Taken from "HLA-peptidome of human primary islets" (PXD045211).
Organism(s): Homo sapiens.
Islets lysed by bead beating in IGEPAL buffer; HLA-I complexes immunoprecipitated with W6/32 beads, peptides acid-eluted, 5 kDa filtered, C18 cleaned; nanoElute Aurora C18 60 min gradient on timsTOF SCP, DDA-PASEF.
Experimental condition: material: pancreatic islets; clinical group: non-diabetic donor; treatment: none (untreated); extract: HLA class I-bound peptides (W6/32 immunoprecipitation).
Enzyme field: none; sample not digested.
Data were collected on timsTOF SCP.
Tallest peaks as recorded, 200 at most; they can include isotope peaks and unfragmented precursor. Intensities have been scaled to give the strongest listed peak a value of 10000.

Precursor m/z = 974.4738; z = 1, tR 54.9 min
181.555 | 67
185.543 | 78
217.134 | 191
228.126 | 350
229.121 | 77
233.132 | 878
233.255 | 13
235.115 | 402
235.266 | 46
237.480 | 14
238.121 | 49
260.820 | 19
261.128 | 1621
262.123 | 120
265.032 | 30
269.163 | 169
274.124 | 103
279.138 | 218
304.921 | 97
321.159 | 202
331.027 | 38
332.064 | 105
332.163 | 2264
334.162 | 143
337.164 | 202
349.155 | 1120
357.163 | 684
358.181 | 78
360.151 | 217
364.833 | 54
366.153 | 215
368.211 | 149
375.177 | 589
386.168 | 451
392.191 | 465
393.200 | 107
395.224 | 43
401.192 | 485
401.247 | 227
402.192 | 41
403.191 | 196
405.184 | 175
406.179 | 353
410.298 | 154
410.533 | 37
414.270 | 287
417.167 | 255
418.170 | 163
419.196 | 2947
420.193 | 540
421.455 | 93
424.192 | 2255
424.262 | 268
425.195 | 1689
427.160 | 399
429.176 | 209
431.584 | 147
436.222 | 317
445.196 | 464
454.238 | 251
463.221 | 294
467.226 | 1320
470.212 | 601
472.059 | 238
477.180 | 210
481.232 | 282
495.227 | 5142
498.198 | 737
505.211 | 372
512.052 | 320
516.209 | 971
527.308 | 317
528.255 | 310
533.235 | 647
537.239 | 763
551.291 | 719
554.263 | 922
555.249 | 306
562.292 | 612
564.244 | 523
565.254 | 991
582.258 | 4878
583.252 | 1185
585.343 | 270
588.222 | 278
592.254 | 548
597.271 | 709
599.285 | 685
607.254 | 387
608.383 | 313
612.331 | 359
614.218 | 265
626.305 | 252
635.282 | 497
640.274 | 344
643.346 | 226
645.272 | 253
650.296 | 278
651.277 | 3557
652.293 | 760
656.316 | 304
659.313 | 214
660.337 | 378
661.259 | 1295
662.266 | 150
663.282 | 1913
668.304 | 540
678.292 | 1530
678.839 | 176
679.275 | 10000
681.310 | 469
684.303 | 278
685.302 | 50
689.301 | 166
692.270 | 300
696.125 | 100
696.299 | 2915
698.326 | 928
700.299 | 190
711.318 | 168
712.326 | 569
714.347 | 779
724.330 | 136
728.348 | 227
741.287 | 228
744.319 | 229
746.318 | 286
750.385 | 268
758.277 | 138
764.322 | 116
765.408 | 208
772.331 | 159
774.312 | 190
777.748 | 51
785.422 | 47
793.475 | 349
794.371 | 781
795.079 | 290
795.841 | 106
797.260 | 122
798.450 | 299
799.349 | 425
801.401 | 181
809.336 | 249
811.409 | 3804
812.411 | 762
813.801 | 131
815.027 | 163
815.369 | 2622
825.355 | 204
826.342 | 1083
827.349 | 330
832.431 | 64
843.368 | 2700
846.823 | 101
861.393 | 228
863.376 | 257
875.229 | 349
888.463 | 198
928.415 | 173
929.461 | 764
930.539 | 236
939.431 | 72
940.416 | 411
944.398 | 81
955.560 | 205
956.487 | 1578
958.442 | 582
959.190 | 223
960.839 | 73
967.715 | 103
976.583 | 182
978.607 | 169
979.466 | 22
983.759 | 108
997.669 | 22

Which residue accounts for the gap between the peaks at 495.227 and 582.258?
The separation is 87.031, consistent with serine (S) at residue mass 87.032.

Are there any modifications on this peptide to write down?
No, there is none to report.

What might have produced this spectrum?
YPYASNFL
Probability: 99%

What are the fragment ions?
233.132 (a(2)) | 261.128 (b(2)) | 262.123 (NF internal) | 332.163 (PYA internal) | 349.155 (SNF internal) | 419.196 (PYAS internal) | 420.193 (ASNF internal) | 424.192 (b(3)) | 463.221 (y(4)-NH3) | 467.226 (a(4)) | 495.227 (b(4)) | 533.235 (PYASN internal) | 551.291 (y(5)) | 554.263 (a(5)) | 564.244 (b(5)-H2O) | 582.258 (b(5)) | 583.252 (b(5) isotope) | 668.304 (a(6)) | 678.292 (b(6)-H2O) | 679.275 (b(6)-NH3) | 696.299 (b(6)) | 714.347 (y(6)) | 794.371 (y(7)-NH3) | 811.409 (y(7)) | 812.411 (y(7) isotope) | 815.369 (a(7)) | 825.355 (b(7)-H2O) | 826.342 (b(7)-NH3) | 827.349 (b(7)-NH3 isotope) | 843.368 (b(7)) | 956.487 (precursor-H2O)

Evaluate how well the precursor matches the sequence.
m/z (calc) = 974.4618; error = +12.3 ppm.

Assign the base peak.
m/z 679.275 is due to b(6)-NH3, that is, the first 6 residues (YPYASN), charge 1+ after loss of ammonia.